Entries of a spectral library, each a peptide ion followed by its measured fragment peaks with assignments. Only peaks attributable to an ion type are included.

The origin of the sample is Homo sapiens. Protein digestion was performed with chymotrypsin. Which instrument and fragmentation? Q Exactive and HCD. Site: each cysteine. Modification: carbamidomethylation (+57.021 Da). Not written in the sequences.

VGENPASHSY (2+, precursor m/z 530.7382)
m/z: 661.293 Int.: 999 (y6+)
m/z: 129.102 Int.: 973 (a2+)
m/z: 961.399 Int.: 464 (y9+)
m/z: 157.097 Int.: 456 (b2+)
m/z: 775.333 Int.: 268 (y7+)
m/z: 493.203 Int.: 256 (y4+)
m/z: 301.115 Int.: 237 (GEN internal)
m/z: 331.149 Int.: 236 (y6++)
m/z: 286.139 Int.: 232 (b3+)
m/z: 406.172 Int.: 222 (y3+)
m/z: 136.076 Int.: 189 (immonium Y)
m/z: 643.282 Int.: 170 (y6-H2O+)
m/z: 480.219 Int.: 161 (PASHS internal)
m/z: 400.182 Int.: 155 (b4+)
m/z: 393.189 Int.: 141 (PASH internal)
m/z: 182.081 Int.: 135 (y1+)
m/z: 564.239 Int.: 93 (y5+)
m/z: 388.167 Int.: 91 (y7++)
m/z: 341.146 Int.: 87 (ENP internal)
m/z: 943.391 Int.: 79 (y9-H2O+)
m/z: 904.384 Int.: 76 (y8+)
m/z: 269.114 Int.: 73 (y2+)
m/z: 475.194 Int.: 65 (y4-H2O+)
Confidence: 99%

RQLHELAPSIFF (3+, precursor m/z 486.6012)
m/z: 120.081 Int.: 999 (immonium F)
m/z: 166.086 Int.: 367 (y1+)
m/z: 424.740 Int.: 338 (b7++)
m/z: 507.777 Int.: 299 (b9-H2O++)
m/z: 848.473 Int.: 233 (b7+)
m/z: 389.221 Int.: 162 (b6++)
m/z: 516.783 Int.: 114 (b9++)
m/z: 777.435 Int.: 93 (b6+)
m/z: 313.154 Int.: 89 (y2+)
m/z: 332.680 Int.: 86 (b5++)
m/z: 473.269 Int.: 59 (b8++)
m/z: 1014.542 Int.: 55 (b9-H2O+)
m/z: 664.358 Int.: 51 (b5+)
m/z: 185.092 Int.: 49 (PS internal)
m/z: 238.116 Int.: 48 (APS-H2O internal)
m/z: 820.478 Int.: 41 (a7+)
m/z: 157.097 Int.: 39 (PS-CO internal)
m/z: 1032.556 Int.: 30 (b9+)
m/z: 535.311 Int.: 29 (b4+)
m/z: 1145.645 Int.: 24 (b10+)
m/z: 256.129 Int.: 22 (APS internal)
m/z: 242.149 Int.: 22 (QL internal)
m/z: 1117.655 Int.: 20 (a10+)
m/z: 415.734 Int.: 18 (b7-H2O++)
m/z: 564.820 Int.: 17 (b10-H2O++ isotope)
m/z: 564.317 Int.: 16 (b10-H2O++)
m/z: 169.097 Int.: 15 (AP internal)
m/z: 268.161 Int.: 12 (b4++)
m/z: 831.457 Int.: 12 (b7-NH3+)
Confidence: 99%

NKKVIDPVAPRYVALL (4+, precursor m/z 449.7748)
m/z: 132.102 Int.: 999 (y1+)
m/z: 776.955 Int.: 448 (b14++ isotope)
m/z: 776.454 Int.: 430 (b14++)
m/z: 349.714 Int.: 350 (b6++)
m/z: 698.420 Int.: 310 (b6+)
m/z: 587.331 Int.: 281 (PRYVA internal)
m/z: 740.934 Int.: 240 (b13++)
m/z: 136.076 Int.: 162 (immonium Y)
m/z: 494.627 Int.: 134 (b13+++ isotope)
m/z: 226.118 Int.: 120 (b2-NH3+)
m/z: 243.144 Int.: 118 (b2+)
m/z: 494.293 Int.: 117 (b13+++)
m/z: 583.394 Int.: 110 (b5+)
m/z: 691.401 Int.: 105 (b12++)
m/z: 470.308 Int.: 102 (b4+)
m/z: 700.415 Int.: 101 (PRYVAL internal)
m/z: 447.775 Int.: 94 (b8++)
m/z: 245.185 Int.: 88 (y2+)
m/z: 767.444 Int.: 85 (b14-H2O++)
m/z: 398.240 Int.: 76 (b7++)
m/z: 461.271 Int.: 69 (b12+++)
m/z: 371.239 Int.: 66 (b3+)
m/z: 680.410 Int.: 50 (b6-H2O+)
m/z: 456.285 Int.: 50 (KVID internal)
m/z: 795.472 Int.: 44 (b7+)
m/z: 452.301 Int.: 41 (b4-H2O+)
Confidence: 98%